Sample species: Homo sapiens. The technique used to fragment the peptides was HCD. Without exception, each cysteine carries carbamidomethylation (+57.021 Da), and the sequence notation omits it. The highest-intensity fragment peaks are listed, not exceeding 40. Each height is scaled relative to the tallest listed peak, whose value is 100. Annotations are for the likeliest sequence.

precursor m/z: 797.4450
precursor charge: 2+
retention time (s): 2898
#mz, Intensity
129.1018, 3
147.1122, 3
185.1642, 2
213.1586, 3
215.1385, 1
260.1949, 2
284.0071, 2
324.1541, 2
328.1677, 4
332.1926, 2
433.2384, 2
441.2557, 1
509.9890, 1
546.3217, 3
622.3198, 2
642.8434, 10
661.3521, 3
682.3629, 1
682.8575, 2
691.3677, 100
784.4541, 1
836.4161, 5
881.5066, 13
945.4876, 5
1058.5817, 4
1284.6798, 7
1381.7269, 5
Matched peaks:
129.1018: y1-H2O
147.1122: y1
185.1642: a2
213.1586: b2
215.1385: internal LT
324.1541: internal PPE
332.1926: y3
433.2384: y4
546.3217: y5
642.8434: y12²⁺
661.3521: y6
682.3629: y13-H2O²⁺
682.8575: y13-NH3²⁺
691.3677: y13²⁺
945.4876: y9
1058.5817: y10
1284.6798: y12
1381.7269: y13
Possible sequences:
1. VLPPELGNLDLTGQK | confident, 99%
Modifications: none
Share of listed intensity explained: 84%
Cleavages seen: 9 of 14
Protein match: Ras suppressor protein 1 (RSU1, Q15404)
Position in protein: 194-208
Neutral mass: 1592.875 Da